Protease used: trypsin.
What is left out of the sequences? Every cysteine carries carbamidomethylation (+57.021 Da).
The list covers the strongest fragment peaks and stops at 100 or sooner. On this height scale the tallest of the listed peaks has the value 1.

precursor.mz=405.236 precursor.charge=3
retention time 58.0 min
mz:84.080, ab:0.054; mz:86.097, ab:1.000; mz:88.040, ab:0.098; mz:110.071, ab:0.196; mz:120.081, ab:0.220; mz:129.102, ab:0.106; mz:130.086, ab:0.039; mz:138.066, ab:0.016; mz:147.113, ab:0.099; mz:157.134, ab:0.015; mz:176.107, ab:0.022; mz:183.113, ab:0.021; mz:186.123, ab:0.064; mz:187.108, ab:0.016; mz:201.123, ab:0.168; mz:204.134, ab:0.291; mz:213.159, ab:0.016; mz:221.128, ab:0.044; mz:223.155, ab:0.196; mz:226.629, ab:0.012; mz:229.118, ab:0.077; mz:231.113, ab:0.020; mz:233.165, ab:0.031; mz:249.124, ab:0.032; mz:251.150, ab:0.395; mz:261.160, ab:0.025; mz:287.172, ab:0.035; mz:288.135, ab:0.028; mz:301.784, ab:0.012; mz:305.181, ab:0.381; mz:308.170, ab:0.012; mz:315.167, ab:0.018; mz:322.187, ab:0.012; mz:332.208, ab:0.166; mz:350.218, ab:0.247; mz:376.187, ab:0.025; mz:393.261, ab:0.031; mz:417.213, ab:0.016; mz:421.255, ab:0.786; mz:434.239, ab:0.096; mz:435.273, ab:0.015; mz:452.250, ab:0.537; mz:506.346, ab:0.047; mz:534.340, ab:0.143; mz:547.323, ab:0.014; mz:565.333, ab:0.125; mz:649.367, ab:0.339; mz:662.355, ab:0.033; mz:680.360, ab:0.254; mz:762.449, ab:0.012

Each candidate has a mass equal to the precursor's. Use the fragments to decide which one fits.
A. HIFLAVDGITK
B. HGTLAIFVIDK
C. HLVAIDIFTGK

The answer is C. Matched b and y ions: 2 for A, 1 for B and 13 for C.

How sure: 0.99
Annotation: {"147.11": "y1 +K", "204.13": "y2 +G", "305.18": "y3 +T", "452.25": "y4 +F", "226.63": "y4 2+", "565.33": "y5 +I", "680.36": "y6 +D", "251.15": "b2 +HL", "350.22": "b3 +V", "421.26": "b4 +A", "534.34": "b5 +I", "649.37": "b6 +D", "762.45": "b7 +I", "129.10": "y1-H2O", "130.09": "y1-NH3", "186.12": "y2-H2O", "187.11": "y2-NH3", "287.17": "y3-H2O", "434.24": "y4-H2O", "547.32": "y5-H2O", "662.36": "y6-H2O", "332.21": "b3-H2O", "223.16": "a2", "393.26": "a4", "506.35": "a5", "201.12": "ID-CO internal", "213.16": "LV internal", "221.13": "FT-CO internal", "229.12": "ID internal", "231.11": "FT-H2O internal", "233.17": "IF-CO internal", "249.12": "FT internal", "261.16": "IF internal", "376.19": "DIF internal", "84.08": "immonium K-NH3", "86.10": "immonium L/I", "88.04": "immonium D", "110.07": "immonium H", "120.08": "immonium F"}